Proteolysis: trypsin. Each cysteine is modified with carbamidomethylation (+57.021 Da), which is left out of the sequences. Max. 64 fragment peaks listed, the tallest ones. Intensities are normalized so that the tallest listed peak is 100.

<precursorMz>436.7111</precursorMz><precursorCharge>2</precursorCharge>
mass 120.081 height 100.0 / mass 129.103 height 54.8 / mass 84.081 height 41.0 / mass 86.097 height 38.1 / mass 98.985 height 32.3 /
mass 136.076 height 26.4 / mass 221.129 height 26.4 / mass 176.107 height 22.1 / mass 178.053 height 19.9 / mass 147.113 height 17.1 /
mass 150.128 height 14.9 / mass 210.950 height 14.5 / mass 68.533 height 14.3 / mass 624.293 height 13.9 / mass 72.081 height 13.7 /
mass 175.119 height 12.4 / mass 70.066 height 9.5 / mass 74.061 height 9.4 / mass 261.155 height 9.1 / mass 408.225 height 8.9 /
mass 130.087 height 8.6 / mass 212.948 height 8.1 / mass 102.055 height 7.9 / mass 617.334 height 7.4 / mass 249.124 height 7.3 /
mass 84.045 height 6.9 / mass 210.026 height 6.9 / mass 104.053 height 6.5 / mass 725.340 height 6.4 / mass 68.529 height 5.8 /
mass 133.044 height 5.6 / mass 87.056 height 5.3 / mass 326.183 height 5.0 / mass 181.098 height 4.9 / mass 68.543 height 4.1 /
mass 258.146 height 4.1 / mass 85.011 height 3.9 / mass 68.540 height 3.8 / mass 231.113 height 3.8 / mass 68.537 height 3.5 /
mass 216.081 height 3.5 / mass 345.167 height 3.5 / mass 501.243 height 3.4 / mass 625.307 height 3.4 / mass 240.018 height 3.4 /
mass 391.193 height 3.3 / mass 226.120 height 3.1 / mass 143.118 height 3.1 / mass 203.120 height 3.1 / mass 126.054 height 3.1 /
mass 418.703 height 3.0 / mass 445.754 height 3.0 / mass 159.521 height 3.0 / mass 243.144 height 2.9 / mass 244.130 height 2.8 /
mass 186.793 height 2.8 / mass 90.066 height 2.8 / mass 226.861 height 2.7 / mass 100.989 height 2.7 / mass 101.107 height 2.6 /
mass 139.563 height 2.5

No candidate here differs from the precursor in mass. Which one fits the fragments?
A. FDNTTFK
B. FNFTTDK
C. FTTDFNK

It's C: FTTDFNK.

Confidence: 99%
Identified fragments: 74.061 imm T, 84.081 imm K-NH3, 87.056 imm N, 101.107 imm K, 120.081 imm F, 129.103 y1-H2O, 130.087 y1-NH3, 147.113 y1, 221.129 a2, 231.113 b2-H2O, 243.144 y2-H2O, 244.130 y2-NH3, 249.124 b2, 261.155 y2, 391.193 y3-NH3, 408.225 y3, 624.293 y5, 725.340 y6